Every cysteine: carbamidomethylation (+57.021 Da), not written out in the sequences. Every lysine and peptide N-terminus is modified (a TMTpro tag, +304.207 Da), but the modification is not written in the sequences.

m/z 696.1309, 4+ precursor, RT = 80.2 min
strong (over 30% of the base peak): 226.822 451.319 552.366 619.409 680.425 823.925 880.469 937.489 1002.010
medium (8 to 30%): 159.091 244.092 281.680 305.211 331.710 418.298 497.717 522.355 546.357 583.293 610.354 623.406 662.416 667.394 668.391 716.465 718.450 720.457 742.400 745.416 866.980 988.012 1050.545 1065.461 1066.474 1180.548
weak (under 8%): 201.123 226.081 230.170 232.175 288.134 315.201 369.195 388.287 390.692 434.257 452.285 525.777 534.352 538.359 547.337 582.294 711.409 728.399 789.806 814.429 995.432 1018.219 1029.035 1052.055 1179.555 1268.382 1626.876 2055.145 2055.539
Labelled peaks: y1 = 451.319 | y2 = 552.366 | y3 = 623.406 | y4 = 680.425 | b1 = 418.298 | b2 = 546.357 | b10^2+ = 742.400 | b11^2+ = 823.925 | b12^2+ = 880.469 | b13^2+ = 937.489 | b14^2+ = 1002.010 | y2-H2O = 534.352 | y4-H2O = 662.416 | y4-H2O^2+ = 331.710 | a3 = 619.409 | internal NE-H2O = 226.081 | internal NE = 244.092 | whole tag = 305.211
Peptide: IQTAFEFRGEYLNEVGATK
Conf.: 99%
Also possible: none
Modified residues: only the fixed ones
Formula: C114[13C]14H199N27[15N]4O37
Explained intensity: 52%
Protein: ABC-type organic solvent transporter, solute-binding periplasmic protein (Bd3120, Q6MIN3)
Order not shown by the fragments: T3-E10

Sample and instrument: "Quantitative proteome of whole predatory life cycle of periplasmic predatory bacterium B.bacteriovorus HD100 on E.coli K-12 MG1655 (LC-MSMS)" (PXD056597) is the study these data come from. The biological material was derived from Bdellovibrio bacteriovorus HD100. The sample: strain: HD100 and K-12 MG1655; material: cell pellet; genotype: wild type; medium: Ca/HEPES buffer. Proteins were digested with trypsin. The instrument in this experiment was Orbitrap Fusion Lumos.